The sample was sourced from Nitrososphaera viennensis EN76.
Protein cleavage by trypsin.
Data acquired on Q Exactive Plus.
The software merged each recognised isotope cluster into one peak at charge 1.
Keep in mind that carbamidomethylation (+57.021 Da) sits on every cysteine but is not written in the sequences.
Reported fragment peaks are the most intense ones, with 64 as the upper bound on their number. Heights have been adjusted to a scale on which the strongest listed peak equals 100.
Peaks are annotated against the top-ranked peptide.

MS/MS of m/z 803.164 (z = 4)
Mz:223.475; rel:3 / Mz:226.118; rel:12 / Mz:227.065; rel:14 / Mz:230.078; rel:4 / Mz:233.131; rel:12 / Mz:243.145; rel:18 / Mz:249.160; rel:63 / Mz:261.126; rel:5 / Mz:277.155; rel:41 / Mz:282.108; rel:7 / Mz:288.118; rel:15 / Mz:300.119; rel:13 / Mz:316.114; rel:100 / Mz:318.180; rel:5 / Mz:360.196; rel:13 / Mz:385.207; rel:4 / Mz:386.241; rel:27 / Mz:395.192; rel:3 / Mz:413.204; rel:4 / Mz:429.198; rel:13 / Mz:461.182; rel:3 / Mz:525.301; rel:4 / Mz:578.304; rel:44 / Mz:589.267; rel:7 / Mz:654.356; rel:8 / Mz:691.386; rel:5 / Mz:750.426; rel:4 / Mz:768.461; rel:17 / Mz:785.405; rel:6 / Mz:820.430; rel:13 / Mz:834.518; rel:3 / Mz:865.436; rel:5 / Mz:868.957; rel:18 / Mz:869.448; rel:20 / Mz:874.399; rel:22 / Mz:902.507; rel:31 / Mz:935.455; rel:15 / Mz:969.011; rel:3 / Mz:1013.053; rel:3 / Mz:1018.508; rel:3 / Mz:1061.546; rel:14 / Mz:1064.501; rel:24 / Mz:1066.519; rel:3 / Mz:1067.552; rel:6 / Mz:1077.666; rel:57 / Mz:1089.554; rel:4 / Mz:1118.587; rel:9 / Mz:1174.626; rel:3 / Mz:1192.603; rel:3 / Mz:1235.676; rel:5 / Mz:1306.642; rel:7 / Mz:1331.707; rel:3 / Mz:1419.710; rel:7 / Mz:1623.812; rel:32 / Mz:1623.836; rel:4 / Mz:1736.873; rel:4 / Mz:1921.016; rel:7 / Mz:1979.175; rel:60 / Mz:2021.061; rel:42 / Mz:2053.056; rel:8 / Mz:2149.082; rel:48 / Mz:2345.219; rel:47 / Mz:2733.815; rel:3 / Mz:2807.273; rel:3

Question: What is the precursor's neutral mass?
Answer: It comes to 3208.627 Da, via (m/z − 1.00728) × 4.

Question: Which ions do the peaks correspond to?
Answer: y5 at 578.30, y6 at 691.39, y7 at 820.43, y8 at 935.46, y9 at 1064.50, y10 at 1192.60, y11 at 1306.64, y12 at 1419.71, y14 at 1623.81, y15 at 1736.87, y15(2+) at 868.96, y17(2+) at 969.01, y19 at 2149.08, y21 at 2345.22, b2 at 277.16, b7 at 865.44, b9 at 1061.55, y19-17(2+) at 1066.52, b14-17(2+) at 785.41, a2 at 249.16, PDS-18 internal at 282.11, PDS internal at 300.12, IGF internal at 318.18, PDSI internal at 413.20, MSQN internal at 461.18

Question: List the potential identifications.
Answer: IYMSQNKPVPDSIIGFLNKEDEIGFQAR
Assignment confidence: 99%

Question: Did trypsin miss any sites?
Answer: Missed sites: 1, after K19.

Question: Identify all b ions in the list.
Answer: b2, b7 and b9.

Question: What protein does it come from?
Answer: Putative CRISPR-associated protein Cas8a1 (cas8a1, A0A060HUV4), residues 531 to 558.

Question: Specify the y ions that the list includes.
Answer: y5, y6, y7, y8, y9, y10, y11, y12, y14, y15, y17, y19 and y21.